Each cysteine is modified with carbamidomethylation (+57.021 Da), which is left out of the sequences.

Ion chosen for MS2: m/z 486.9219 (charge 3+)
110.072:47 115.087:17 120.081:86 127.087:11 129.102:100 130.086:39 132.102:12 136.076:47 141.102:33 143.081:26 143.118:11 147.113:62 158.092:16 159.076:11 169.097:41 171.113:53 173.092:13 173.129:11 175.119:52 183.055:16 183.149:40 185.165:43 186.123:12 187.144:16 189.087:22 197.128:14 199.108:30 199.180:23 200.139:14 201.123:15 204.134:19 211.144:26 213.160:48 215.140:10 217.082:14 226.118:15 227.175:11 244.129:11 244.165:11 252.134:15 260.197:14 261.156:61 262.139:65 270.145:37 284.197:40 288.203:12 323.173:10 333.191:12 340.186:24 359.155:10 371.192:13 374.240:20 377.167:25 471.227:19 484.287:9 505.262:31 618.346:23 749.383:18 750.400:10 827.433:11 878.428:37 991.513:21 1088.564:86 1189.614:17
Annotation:
147.113	y1 +K
262.139	y2 +D
377.167	y3 +D
189.087	y3++
505.262	y4 +K
618.346	y5 +I
749.383	y6 +M
878.428	y7 +E
991.513	y8 +L
1088.564	y9 +P
1189.614	y10 +T
199.108	b2 +TP
270.145	b3 +A
371.192	b4 +T
129.102	y1-H2O
130.086	y1-NH3
244.129	y2-H2O
359.155	y3-H2O
252.134	b3-H2O
171.113	a2
340.186	internal-PLE
471.227	internal-PLEM
Match: TPATPLEMIKDDK (0.99)
PTMs: none
Formula: C63H107N15O22S
Monoisotopic mass: 1457.7436 Da
Error: +0.2 ppm
Share of listed intensity explained: 44%
Bond coverage: 11 of 12
Neutral mass: 1457.744 Da
Order taken from the database: T1-P2

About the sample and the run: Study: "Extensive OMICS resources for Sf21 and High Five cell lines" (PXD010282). Species in the dataset: Spodoptera frugiperda and Trichoplusia ni. The sample: strain: Sf21; material: cells; extract: tryptic peptides, high pH reversed-phase prefractionated; method: MaxQuant Andromeda peak list, HCD FTMS. The proteins were cleaved with trypsin. Fragments with a clear isotope pattern were recalculated as singly charged ions.